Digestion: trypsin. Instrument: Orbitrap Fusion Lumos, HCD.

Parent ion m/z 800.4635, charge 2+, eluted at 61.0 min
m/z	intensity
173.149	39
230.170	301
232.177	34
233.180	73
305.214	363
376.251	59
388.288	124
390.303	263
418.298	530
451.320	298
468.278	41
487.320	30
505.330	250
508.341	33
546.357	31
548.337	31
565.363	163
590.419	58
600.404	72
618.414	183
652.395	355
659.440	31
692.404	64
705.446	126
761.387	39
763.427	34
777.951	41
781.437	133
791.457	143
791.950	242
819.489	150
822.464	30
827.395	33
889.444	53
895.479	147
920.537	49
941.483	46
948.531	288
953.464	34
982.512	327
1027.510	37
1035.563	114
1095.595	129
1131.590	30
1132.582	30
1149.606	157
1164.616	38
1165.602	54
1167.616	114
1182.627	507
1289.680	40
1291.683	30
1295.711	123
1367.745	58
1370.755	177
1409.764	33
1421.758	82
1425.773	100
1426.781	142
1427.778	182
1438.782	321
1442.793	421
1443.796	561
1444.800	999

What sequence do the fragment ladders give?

Precursor (2+) at m/z 800.4635: neutral mass 1598.912 Da.

The y ions, taken from the C-terminus, build up from water plus a proton (19.018):
y1 451.320: +432.302 = K(+304.21)
y2 565.363: +114.043 = N
y3 652.395: +87.032 = S
y4 781.437: +129.042 = E
y5 895.479: +114.042 = N
y6 982.512: +87.033 = S
y7 1095.595: +113.083 = L/I
y8 1182.627: +87.032 = S
Last y -> MH+ (whole peptide): 417.29 = L/I with the terminal +304.21

In the b series, reading runs from the N-terminus and begins at a proton (1.007):
b1 418.298: +417.291 = L/I with the terminal +304.21
b2 505.330: +87.032 = S
b3 618.414: +113.084 = L/I
b4 705.446: +87.032 = S
b5 819.489: +114.043 = N
b6 948.531: +129.042 = E
b7 1035.563: +87.032 = S
b8 1149.606: +114.043 = N
Delta mass, final b ion to full peptide (MH+ minus water): 432.30 = K(+304.21)

The spectrum matches [TMTpro]-ISLSNESNK[TMTpro], whose calculated mass is 1598.912 Da. Telling L from I takes more than these masses.

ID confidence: 0.99
Identified fragments: cleaved tag 305.214; a1+ 390.303; b1+ 418.298; y1+ 451.320; b2-H2O+ 487.320; b2+ 505.330; y2-NH3+ 548.337; y2+ 565.363; a3+ 590.419; b3-H2O+ 600.404; b3+ 618.414; y3+ 652.395; b4+ 705.446; y4-H2O+ 763.427; y4+ 781.437; p-H2O++ 791.457; p-NH3++ 791.950; b5+ 819.489; y5+ 895.479; a6+ 920.537; b6+ 948.531; y6+ 982.512; b7+ 1035.563; y7+ 1095.595; b8-H2O+ 1131.590; b8-NH3+ 1132.582; b8+ 1149.606; y8-H2O+ 1164.616; y8-NH3+ 1165.602; y8+ 1182.627